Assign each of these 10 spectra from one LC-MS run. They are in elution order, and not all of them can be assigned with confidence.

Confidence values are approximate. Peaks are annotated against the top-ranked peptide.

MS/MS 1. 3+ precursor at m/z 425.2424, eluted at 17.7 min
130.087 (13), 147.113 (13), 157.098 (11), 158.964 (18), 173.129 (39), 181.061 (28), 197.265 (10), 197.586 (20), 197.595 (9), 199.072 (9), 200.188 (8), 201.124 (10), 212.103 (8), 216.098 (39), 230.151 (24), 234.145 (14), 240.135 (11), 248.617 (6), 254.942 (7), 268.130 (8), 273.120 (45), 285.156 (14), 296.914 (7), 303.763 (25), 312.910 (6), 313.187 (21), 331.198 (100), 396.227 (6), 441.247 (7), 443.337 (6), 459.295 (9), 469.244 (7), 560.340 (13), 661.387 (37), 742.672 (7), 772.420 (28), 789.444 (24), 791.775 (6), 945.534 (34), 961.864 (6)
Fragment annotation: y1-NH3 = 130.09, y1 = 147.11, y3-H2O²⁺ = 157.10, a2 = 173.13, b2 = 201.12, int. SQ = 216.10, y4²⁺ = 230.15, y2 = 234.15, int. SQG = 273.12, int. QGV = 285.16, y3-H2O = 313.19, y3 = 331.20, y4 = 459.30, y5 = 560.34, y6 = 661.39, y7-NH3 = 772.42, y7 = 789.44, y9 = 945.53
Proposed sequence: ISQGVQTTKPSK
Confidence: 99%
Other possibilities: none found
Cleavages seen: 9 of 11; Species: Equus caballus; Precursor neutral mass: 1272.705 Da; Specificity: one end was not made by the enzyme

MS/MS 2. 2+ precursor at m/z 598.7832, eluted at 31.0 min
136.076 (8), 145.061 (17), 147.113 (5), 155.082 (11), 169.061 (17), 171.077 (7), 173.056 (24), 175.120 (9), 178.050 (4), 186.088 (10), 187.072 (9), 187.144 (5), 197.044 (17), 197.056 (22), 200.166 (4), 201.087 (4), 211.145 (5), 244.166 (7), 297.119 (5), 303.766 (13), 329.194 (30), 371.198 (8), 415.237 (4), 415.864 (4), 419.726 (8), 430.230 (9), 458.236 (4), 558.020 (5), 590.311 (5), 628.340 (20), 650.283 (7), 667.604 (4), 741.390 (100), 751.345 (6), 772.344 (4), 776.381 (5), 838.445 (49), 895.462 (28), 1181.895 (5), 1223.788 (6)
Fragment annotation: a2 = 145.06, int. GP = 155.08, int. EG-H2O = 169.06, int. P(+15.99)G = 171.08, b2 = 173.06, y1 = 175.12, int. EG = 187.07, y3 = 329.19, y7²⁺ = 371.20, y8²⁺ = 419.73, y4 = 458.24, y6 = 628.34, y7 = 741.39, y8 = 838.45, y9 = 895.46
Proposed sequence: GDEGPP(+15.99)GLEGPR
Confidence: 75%
Other possibilities: none found
Precursor neutral mass: 1195.552 Da

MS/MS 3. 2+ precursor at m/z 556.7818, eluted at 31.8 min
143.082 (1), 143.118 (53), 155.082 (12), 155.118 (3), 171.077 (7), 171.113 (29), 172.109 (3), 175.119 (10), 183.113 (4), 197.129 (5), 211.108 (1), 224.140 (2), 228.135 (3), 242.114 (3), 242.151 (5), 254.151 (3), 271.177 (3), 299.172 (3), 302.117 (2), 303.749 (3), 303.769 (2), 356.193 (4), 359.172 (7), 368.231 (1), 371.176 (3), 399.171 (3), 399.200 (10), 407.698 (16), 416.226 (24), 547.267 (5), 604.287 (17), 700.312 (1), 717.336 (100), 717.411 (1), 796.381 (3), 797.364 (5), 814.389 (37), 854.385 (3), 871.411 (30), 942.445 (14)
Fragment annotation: int. P(+15.99)G-CO = 143.08, a2 = 143.12, int. GP = 155.08, int. P(+15.99)G = 171.08, b2 = 171.11, y1 = 175.12, int. PP(+15.99)-CO = 183.11, int. PP(+15.99) = 211.11, b3-H2O = 224.14, int. P(+15.99)GA = 242.11, b3 = 242.15, a4 = 271.18, b4 = 299.17, int. P(+15.99)GM = 302.12, y7²⁺ = 359.17, int. PP(+15.99)GM = 399.17, y4-NH3 = 399.20, y8²⁺ = 407.70, y4 = 416.23, y5 = 547.27, y6 = 604.29, y7-NH3 = 700.31, y7 = 717.34, y8-NH3 = 797.36, y8 = 814.39, y9-NH3 = 854.39, y9 = 871.41, y10 = 942.45
Proposed sequence: GLAGPP(+15.99)GMP(+15.99)GAR
Confidence: 75%
Other possibilities: none found
Precursor neutral mass: 1111.549 Da

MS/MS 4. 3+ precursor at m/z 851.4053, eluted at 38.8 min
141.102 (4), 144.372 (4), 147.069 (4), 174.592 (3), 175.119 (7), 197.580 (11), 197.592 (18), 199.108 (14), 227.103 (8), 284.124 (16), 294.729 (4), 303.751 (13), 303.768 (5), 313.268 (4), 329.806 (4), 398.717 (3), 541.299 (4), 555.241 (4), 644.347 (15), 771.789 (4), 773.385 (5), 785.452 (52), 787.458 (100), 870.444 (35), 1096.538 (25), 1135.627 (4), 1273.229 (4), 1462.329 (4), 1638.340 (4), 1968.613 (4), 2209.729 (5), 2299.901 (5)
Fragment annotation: y1 = 175.12, int. PAD = 284.12, y7 = 644.35, y8 = 773.39, y9 = 870.44, y11 = 1096.54
Proposed sequence: ALETEAAASQAPADEPEPEGAAAQAR isolated at M+1
Confidence: 60%
Other possibilities: none found
Precursor neutral mass: 2551.194 Da (M+1 peak)

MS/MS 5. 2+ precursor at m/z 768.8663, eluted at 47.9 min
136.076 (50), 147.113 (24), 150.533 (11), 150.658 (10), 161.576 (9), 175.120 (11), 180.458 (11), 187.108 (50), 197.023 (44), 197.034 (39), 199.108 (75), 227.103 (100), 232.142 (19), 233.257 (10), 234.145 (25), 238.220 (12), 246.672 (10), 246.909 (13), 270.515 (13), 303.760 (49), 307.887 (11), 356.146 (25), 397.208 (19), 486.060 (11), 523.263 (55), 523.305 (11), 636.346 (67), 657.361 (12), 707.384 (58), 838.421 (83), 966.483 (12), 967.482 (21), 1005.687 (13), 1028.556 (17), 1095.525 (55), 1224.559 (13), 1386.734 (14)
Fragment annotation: Y immonium = 136.08, y1 = 175.12, a2 = 187.11, int. PE-CO = 199.11, int. PE = 227.10, y2 = 232.14, int. PEE = 356.15, y4 = 523.26, y5 = 636.35, y6 = 707.38, y7 = 838.42, y8 = 966.48, y8 13C = 967.48, y9 = 1095.53, y10 = 1224.56
Proposed sequence: DVPEEQMALYQGR isolated at M+1
Confidence: 99%
Other possibilities: none found
Cleavages seen: 9 of 12; Precursor neutral mass: 1535.718 Da (M+1 peak)

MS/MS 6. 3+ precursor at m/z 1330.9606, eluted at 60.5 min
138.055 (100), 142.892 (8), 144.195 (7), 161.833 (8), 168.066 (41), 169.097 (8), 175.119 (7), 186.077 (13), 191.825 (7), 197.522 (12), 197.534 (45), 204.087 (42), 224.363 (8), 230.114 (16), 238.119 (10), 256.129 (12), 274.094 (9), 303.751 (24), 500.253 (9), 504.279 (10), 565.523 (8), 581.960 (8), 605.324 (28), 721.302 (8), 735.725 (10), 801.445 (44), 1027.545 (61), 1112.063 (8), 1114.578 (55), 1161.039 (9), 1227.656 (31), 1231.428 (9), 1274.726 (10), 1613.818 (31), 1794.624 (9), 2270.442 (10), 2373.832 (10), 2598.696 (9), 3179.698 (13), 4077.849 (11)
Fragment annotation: b2 = 230.11, int. PAS-H2O = 238.12, int. PAS = 256.13, int. PASMI = 500.25, y5 = 504.28, y6 = 605.32, y8 = 801.45, y10 = 1027.55, y11 = 1114.58, y12 = 1227.66, y16 = 1613.82
Proposed sequence: TQEEISEDSQLESLQDEGQSAAPASMISPEPVTATGQK isolated at M+2
Confidence: 60%
Other possibilities: none found
Precursor neutral mass: 3989.860 Da (M+2 peak)

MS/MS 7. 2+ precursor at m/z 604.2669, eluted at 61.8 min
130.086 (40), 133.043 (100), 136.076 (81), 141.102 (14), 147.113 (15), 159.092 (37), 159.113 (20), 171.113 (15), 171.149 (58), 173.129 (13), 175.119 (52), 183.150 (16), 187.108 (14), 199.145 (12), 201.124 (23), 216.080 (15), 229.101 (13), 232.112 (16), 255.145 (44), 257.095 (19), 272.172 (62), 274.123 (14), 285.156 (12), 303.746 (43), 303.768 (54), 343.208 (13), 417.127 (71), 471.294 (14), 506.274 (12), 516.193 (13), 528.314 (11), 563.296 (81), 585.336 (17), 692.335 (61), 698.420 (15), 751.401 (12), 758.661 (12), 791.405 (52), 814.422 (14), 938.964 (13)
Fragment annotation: C(cam) immonium = 133.04, Y immonium = 136.08, y1 = 175.12, a2 = 229.10, y2-NH3 = 255.15, b2 = 257.10, y2 = 272.17, int. LC(+57.02) = 274.12, y3 = 343.21, b3 = 417.13, y4 = 506.27, b4 = 516.19, y5 = 563.30, y6 = 692.34, y7 = 791.41
Proposed sequence: C(+39.99)LC(+57.02)VEGYAPR
Confidence: 75%
Other possibilities: none found
Precursor neutral mass: 1206.519 Da

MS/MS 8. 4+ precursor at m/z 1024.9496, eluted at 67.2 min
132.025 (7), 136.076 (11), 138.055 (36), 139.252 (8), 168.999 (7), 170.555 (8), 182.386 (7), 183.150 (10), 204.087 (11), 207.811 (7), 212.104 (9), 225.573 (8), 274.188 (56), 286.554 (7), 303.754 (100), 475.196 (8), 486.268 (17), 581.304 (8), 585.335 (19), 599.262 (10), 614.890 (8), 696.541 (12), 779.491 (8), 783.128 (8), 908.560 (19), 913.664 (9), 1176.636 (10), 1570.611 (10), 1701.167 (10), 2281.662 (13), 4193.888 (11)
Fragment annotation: Y immonium = 136.08, y2 = 274.19, y4 = 486.27, y5 = 585.34, int. PC(+57.02)NQV = 599.26, y8 = 908.56
Proposed sequence: AEGQSC(+57.02)ESNPNLGYPC(+57.02)NQVMLSC(+57.02)C(+57.02)EGEDPLIVPDVR isolated at M+2
Confidence: 35%
Other possibilities: AEGQSC(+57.02)ESNPNLGYPC(+57.02)N(+0.98)QVMLSC(+57.02)C(+57.02)EGEDPLIVPDVR isolated at M+1 (prob. 5%); AEGQSC(+57.02)ESNPN(+0.98)LGYPC(+57.02)NQVMLSC(+57.02)C(+57.02)EGEDPLIVPDVR isolated at M+1 (prob. 5%); AEGQSC(+57.02)ESN(+0.98)PNLGYPC(+57.02)NQVMLSC(+57.02)C(+57.02)EGEDPLIVPDVR isolated at M+1 (prob. 5%)
The extra dalton could be deamidation or an isotope peak.
Precursor neutral mass: 4095.769 Da (M+2 peak)

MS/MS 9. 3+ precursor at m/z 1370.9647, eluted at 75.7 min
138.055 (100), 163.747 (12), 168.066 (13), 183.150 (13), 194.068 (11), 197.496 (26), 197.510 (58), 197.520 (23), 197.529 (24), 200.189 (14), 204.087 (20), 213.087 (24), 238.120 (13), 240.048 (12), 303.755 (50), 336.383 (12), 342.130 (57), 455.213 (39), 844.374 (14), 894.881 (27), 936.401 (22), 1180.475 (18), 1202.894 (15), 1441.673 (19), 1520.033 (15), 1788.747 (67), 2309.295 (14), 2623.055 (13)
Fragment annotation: int. PDE = 342.13, int. PDEI = 455.21, y16²⁺ = 894.88, y8 = 936.40, y10 = 1180.48, b14 = 1441.67, y16 = 1788.75
Proposed sequence: LGLGIDEDEVAAEEPSAAVPDEIPPLEGDEDASRMEEVD isolated at M+2
Confidence: 60%
Other possibilities: none found
Precursor neutral mass: 4109.872 Da (M+2 peak)

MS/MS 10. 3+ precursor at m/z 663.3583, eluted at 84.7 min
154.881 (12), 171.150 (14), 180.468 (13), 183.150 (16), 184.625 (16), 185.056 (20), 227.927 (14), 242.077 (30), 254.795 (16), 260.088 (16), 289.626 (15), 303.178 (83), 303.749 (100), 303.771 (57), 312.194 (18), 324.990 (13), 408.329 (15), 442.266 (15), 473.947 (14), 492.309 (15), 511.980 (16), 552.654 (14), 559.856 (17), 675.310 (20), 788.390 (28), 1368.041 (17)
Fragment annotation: b2-H2O = 185.06, b3-H2O = 242.08, b3 = 260.09, y2 = 303.18, int. PLT = 312.19, y5 = 675.31, y6 = 788.39
Proposed sequence: DSGLFGVPLTVLLEQDQR isolated at M+1
Confidence: 60%
Other possibilities: none found
Precursor neutral mass: 1987.053 Da (M+1 peak)

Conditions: The sample was taken from Equus caballus. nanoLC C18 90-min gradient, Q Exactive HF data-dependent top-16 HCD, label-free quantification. Conditions of this sample: material: dental pulp of cheek tooth; extract: guanidine hydrochloride extract. Digestion enzyme: trypsin. These spectra were measured on Q Exactive HF.